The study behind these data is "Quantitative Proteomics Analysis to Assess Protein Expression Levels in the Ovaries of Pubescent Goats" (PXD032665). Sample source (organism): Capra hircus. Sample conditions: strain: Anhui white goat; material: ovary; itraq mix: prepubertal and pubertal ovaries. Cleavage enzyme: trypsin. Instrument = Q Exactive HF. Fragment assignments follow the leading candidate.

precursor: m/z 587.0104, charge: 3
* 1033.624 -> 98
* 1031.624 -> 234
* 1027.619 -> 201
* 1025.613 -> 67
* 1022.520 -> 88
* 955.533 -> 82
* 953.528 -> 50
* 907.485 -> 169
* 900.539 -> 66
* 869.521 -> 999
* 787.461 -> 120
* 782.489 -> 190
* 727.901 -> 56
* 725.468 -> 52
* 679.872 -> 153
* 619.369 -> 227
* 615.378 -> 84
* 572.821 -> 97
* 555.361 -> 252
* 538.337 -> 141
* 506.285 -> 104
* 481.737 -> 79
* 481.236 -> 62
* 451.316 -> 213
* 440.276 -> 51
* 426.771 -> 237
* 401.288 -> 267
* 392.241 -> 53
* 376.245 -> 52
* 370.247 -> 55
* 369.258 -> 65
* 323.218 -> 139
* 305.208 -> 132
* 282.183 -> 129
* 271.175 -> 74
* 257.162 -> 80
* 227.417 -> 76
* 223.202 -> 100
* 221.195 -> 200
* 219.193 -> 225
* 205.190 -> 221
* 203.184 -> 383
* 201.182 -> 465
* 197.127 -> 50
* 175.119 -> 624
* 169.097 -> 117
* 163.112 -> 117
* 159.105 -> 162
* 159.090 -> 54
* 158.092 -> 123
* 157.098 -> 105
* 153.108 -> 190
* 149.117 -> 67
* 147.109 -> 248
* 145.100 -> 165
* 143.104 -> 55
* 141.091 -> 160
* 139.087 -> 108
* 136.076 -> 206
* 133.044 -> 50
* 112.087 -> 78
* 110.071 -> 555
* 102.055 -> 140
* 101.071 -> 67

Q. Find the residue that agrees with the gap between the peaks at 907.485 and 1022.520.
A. Gap: 115.035 | Match: aspartate (D) | Residue mass: 115.027

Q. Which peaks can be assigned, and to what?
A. y1+ +R 175.119, y3+ +LL 401.288, y5+ +VD 615.378, y7+ +YE 907.485, y8+ +D 1022.520, b1++ +(+304.21)-K(+304.21) 369.258, b2++ +D 426.771, b4++ +YE 572.821, b6++ +VD 679.872, y1-NH3+ 158.092, y2-NH3+ 271.175, b7-NH3++ 727.901, immonium E 102.055, immonium R-NH3 112.087, immonium Y 136.076

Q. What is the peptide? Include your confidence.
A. (+304.21)-K(+304.21)DYEVDLLR
Confidence: 0.98

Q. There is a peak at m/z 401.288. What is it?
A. m/z: 401.288 | Ion: y3+ | Description: the last 3 residues (LLR), charge 1+

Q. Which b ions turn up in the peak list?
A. b1, b2, b4 and b6.

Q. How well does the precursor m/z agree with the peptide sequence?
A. The calculated m/z comes out at 587.0118, for an error of -2.5 ppm.